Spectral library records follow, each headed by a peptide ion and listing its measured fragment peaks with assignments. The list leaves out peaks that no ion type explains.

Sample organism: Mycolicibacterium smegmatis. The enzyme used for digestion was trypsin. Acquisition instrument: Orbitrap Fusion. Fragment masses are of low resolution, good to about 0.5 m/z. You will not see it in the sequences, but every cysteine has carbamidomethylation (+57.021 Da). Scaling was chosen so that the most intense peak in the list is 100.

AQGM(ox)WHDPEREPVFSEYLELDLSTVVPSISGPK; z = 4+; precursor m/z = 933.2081
136.10: 26 "immonium Y"
183.10: 5 "b2-NH3"
200.16: 4 "b2"
229.12: 6 "a3"
301.19: 10 "y3"
343.34: 10 "y7(2+)"
388.26: 18 "y4"
389.21: 4 "y4 13C"
404.27: 5 "b4"
501.33: 6 "y5"
502.48: 3 "y5 13C"
588.34: 8 "y6"
685.44: 100 "y7"
686.45: 40 "y7 13C"
775.51: 11 "b13(2+)"
784.53: 65 "y8"
785.56: 29 "y8 13C"
842.42: 15 "b7"
843.46: 7 "b7 13C"
883.62: 33 "y9"
884.55: 15 "y9 13C"
892.63: 9 "b15(2+)"
948.12: 10 "b16-H2O(2+)"
957.19: 68 "b16(2+)"
984.62: 23 "y10"
985.59: 10 "y10 13C"
1038.80: 66 "b17(2+)"
1071.66: 24 "y11"
1072.63: 13 "y11 13C"
1095.33: 39 "b18(2+)"
1159.87: 49 "b19(2+)"
1184.73: 5 "y12"
1273.89: 37 "b21(2+)"
Confidence in the match: high, 99%

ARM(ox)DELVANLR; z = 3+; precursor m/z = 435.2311
157.07: 21 "y1-H2O"
175.14: 59 "y1"
228.12: 18 "b2"
288.23: 34 "y2"
375.06: 11 "b3"
402.27: 30 "y3"
473.28: 100 "y4"
474.30: 33 "y4 13C"
490.14: 31 "b4"
572.36: 59 "y5"
573.28: 21 "y5 13C"
619.28: 68 "b5"
685.49: 9 "y6"
732.27: 43 "b6"
733.20: 9 "b6 13C"
831.37: 4 "b7"
Confidence in the match: high, 99%

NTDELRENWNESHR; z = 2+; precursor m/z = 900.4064
158.05: 3 "y1-NH3"
175.17: 59 "y1"
188.13: 3 "a2"
199.11: 2 "b2-NH3"
216.11: 7 "b2"
295.20: 3 "y2-NH3"
312.22: 10 "y2"
331.19: 3 "b3"
381.17: 2 "y3-H2O"
382.21: 4 "y3-NH3"
399.28: 21 "y3"
400.25: 4 "y3 13C"
432.19: 2 "a4"
442.19: 2 "b4-H2O"
460.21: 6 "b4"
528.30: 5 "y4"
614.48: 4 "y9(2+)"
625.41: 3 "y5-NH3"
642.42: 7 "y5"
671.14: 31 "y10(2+)"
712.53: 5 "b6-NH3"
729.34: 4 "b6"
735.40: 54 "y11(2+)"
793.10: 8 "y12(2+)"
891.84: 100 "p-H2O(2+)"
942.50: 8 "y7"
943.48: 5 "y7 13C"
972.61: 2 "b8"
973.50: 1 "b8 13C"
1053.50: 3 "y8-H2O"
1071.54: 12 "y8"
1072.54: 4 "y8 13C"
1130.53: 2 "a9"
1158.62: 2 "b9"
1210.58: 6 "y9-NH3"
1211.67: 3 "y9-NH3 13C"
1272.66: 3 "b10"
1273.72: 2 "b10 13C"
1401.74: 5 "b11"
1402.63: 3 "b11 13C"
Confidence in the match: high, 99%

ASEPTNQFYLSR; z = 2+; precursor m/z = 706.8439
136.01: 39 "immonium Y"
141.01: 26 "b2-H2O"
159.06: 33 "b2"
175.12: 84 "y1"
288.16: 32 "b3"
375.20: 63 "y3"
538.33: 54 "y4"
554.48: 60 "y9-H2O(2+)"
563.37: 64 "y9(2+)"
685.48: 100 "y5"
813.40: 42 "y6"
927.62: 49 "y7"
928.43: 33 "y7 13C"
1028.48: 41 "y8"
1029.43: 17 "y8 13C"
1038.53: 19 "b9"
1125.57: 59 "y9"
1126.55: 41 "y9 13C"
Confidence in the match: high, 99%

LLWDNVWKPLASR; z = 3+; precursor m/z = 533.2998
157.16: 3 "y1-H2O"
159.10: 58 "immonium W"
175.14: 14 "y1"
199.20: 71 "a2"
227.15: 18 "b2"
244.18: 6 "y2-H2O"
315.12: 13 "y3-H2O"
333.25: 10 "y3"
446.34: 7 "y4"
535.99: 20 "y9(2+)"
543.34: 100 "y5"
544.33: 31 "y5 13C"
593.50: 25 "y10(2+)"
671.45: 38 "y6"
672.41: 16 "y6 13C"
686.44: 25 "y11(2+)"
743.07: 9 "y12(2+)"
857.58: 58 "y7"
858.55: 27 "y7 13C"
956.62: 9 "y8"
957.62: 5 "y8 13C"
1070.59: 5 "y9"
1185.67: 7 "y10"
Confidence in the match: high, 99%